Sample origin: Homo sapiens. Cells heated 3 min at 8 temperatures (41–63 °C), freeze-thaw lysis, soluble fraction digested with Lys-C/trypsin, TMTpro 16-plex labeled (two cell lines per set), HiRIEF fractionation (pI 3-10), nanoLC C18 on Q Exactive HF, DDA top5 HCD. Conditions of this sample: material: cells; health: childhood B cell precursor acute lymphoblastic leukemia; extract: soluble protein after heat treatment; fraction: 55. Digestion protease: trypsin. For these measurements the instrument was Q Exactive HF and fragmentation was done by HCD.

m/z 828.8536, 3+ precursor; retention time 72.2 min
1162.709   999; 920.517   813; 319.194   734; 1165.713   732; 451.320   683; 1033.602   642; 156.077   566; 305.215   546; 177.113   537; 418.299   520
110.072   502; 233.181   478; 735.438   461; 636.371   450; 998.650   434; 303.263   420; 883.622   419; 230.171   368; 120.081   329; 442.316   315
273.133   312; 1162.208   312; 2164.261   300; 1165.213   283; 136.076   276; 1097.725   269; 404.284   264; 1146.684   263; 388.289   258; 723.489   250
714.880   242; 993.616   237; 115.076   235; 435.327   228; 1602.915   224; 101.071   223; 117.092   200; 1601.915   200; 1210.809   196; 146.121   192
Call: (tmtpro)-LW(diox)VGQLLQLVDK(tmtpro)K(tmtpro), probability 0.90
PTMs: a TMTpro tag on the N-terminus, dioxidation on W2, a TMTpro tag on K12 and a TMTpro tag on K13; Calculated mass: 2483.5297 Da; Error: +3.7 ppm; Cleavages seen: 11 of 12; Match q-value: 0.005; Protein match: [F-actin]-monooxygenase MICAL1 (MICAL1, Q8TDZ2); Protein positions: 969-981; Organism: Homo sapiens; Observed mass: 2483.539 Da; Order taken from the database: G4-Q5
Matched peaks: 101.07 is imm. Q | 305.22 is intact tag | 418.30 is b1 | 442.32 is y2++ | 451.32 is y1 | 636.37 is b2 | 735.44 is b3 | 883.62 is y2 | 920.52 is b5 | 998.65 is y3 | 1033.60 is b6 | 1097.73 is y4 | 1146.68 is b7 | 1210.81 is y5 | 1601.92 is b11 | 1602.92 is b11 M+1